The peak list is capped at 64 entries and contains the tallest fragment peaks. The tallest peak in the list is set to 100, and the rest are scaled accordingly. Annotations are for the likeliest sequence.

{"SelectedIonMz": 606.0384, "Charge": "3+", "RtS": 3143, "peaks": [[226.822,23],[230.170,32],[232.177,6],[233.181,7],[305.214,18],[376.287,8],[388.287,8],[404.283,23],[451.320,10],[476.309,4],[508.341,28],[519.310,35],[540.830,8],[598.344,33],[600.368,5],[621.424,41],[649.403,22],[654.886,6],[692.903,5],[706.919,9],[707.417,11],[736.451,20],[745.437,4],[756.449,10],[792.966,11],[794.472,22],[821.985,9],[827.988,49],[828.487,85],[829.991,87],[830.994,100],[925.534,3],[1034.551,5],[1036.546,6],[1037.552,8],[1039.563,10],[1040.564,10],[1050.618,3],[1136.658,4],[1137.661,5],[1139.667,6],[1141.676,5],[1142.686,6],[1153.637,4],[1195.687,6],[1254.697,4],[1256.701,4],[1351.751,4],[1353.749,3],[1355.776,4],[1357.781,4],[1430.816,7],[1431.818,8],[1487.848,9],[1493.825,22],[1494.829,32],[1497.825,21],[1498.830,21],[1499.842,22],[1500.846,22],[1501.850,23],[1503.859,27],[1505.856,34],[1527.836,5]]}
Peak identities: y1 +K(tmtpro) = 451.320, y2 +G = 508.341, y3 +L = 621.424, y4 +D = 736.451, y6++ +K(tmtpro)E = 649.403, y7++ +D = 706.919, b1 +(tmtpro)-V = 404.283, b2 +D = 519.310, b3++ +K(tmtpro) = 476.309, b4++ +E = 540.830, b5 +D = 1195.687, b5++ = 598.344, b6++ +L = 654.886, a1 = 376.287, prec-NH3+++ = 600.368, tag ion = 305.214, y7++ isotope = 707.417
Peptide candidates: {"(tmtpro)-VDK(tmtpro)EDLGK(tmtpro)": 0.99}
Mods: a TMTpro tag on the N-terminus, a TMTpro tag on K3 and a TMTpro tag on K8
Error: +0.6 ppm
Matched intensity: 26%
Backbone bonds with an ion: 7 of 7
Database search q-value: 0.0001
From protein: RNA-binding protein KhpA (khpA, Q6ML95)
Order not fixed by the main ion series: none

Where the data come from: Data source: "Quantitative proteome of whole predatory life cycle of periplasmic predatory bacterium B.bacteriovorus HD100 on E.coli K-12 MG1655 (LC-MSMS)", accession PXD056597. The sample was sourced from Bdellovibrio bacteriovorus HD100. The sample: strain: HD100 and K-12 MG1655; material: cell pellet; genotype: wild type; medium: Ca/HEPES buffer. enzyme=trypsin. The instrument was Orbitrap Fusion Lumos.